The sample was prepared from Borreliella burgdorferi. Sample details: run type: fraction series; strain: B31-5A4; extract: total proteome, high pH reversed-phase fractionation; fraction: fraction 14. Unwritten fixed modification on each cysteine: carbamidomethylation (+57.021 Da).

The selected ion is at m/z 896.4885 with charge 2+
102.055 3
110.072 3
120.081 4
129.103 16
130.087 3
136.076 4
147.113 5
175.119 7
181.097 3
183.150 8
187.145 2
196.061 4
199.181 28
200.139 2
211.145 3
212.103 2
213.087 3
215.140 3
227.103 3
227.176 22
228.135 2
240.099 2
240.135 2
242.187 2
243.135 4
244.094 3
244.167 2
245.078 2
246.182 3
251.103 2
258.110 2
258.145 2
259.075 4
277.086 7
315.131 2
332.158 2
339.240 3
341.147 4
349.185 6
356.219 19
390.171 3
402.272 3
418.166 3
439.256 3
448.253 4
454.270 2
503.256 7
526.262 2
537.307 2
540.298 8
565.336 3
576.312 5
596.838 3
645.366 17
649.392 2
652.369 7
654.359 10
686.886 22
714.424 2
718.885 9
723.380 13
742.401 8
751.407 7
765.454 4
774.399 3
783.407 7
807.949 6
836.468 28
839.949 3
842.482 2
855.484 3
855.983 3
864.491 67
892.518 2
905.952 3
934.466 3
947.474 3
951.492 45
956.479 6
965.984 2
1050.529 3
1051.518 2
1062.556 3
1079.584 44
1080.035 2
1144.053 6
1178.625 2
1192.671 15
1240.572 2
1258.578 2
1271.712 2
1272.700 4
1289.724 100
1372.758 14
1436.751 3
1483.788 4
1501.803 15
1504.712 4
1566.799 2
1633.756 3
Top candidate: LIEM[+15.9949]PIKDLFQVSSR 99%
Formula: C80H134N20O24S; Matched intensity: 78%; Cleavages seen: 13 of 14
Fragment assignments:
immonium E 102.055
immonium F 120.081
y1 175.119
int PI-CO 183.150
a2 199.181
int QV-CO 200.139
int PI 211.145
int IE-CO 215.140
b2 227.176
int QV 228.135
int IK 242.187
int IE 243.135
int EM[+15.9949]-H2O 259.075
int EM[+15.9949] 277.086
y3-NH3 332.158
int PIK 339.240
y3 349.185
b3 356.219
int IEM[+15.9949] 390.171
b4-CH4SO 439.256
y4 448.253
int PIKD 454.270
b4 503.256
y9++ 540.298
y5 576.312
y10++ 596.838
y11++ 645.366
b6-CH4SO 649.392
y12-CH4SO++ 686.886
int PIKDLF 714.424
y12++ 718.885
y6 723.380
y13-CH4SO++ 751.407
y13-H2O++ 774.399
y13++ 783.407
y14-CH4SO++ 807.949
y7 836.468
y14++ 839.949
prec-CH4SO++ 864.491
b8-CH4SO 892.518
y8-NH3 934.466
y8 951.492
y9-NH3 1062.556
y9 1079.584
y10 1192.671
y11-H2O 1271.712
y11-NH3 1272.700
y11 1289.724
y12-CH4SO 1372.758
y12 1436.751
y13-CH4SO 1501.803